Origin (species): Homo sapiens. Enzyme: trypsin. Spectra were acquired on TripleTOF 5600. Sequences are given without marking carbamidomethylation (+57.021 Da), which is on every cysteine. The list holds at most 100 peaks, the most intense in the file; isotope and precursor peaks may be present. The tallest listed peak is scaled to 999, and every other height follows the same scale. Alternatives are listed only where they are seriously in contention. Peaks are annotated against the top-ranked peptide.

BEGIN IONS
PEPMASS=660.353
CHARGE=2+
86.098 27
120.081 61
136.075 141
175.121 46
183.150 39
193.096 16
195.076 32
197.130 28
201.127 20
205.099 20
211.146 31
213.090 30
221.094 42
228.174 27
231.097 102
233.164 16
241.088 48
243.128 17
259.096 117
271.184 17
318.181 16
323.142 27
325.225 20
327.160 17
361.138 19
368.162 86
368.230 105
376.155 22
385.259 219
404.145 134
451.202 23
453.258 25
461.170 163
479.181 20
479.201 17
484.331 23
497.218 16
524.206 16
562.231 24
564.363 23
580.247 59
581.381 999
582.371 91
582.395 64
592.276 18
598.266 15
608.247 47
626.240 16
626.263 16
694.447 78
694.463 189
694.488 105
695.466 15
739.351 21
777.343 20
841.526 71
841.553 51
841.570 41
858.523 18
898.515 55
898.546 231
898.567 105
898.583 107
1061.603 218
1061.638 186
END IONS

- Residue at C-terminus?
  The residue is arginine (R).

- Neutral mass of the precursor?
  From (m/z − 1.00728) × 2 we get 1318.691 Da.

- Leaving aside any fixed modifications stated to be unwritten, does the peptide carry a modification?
  Modifications to report: none.

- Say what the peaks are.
  y1 +R: 175.121
y3 +PL: 385.259
y4 +V: 484.331
y5 +P: 581.381
y6 +L: 694.463
y7 +F: 841.526
y8 +G: 898.546
y9 +Y: 1061.603
b2 +EE: 259.096
b4 +YG: 479.181
b5 +F: 626.240
y3-17: 368.230
y5-17: 564.363
b2-18: 241.088
b3-18: 404.145
b4-18: 461.170
b5-18: 608.247
a2: 231.097
int. LP-28: 183.150
int. YG-28: 193.096
int. PV: 197.130
int. GF: 205.099
int. LP: 211.146
int. YG: 221.094
int. GFL: 318.181
int. YGF: 368.162
imm L/I: 86.098
imm F: 120.081
imm Y: 136.075
y6 isotope: 695.466

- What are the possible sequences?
  EEYGFLPVPLR
Est. probability: 99%

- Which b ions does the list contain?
  b2, b4 and b5.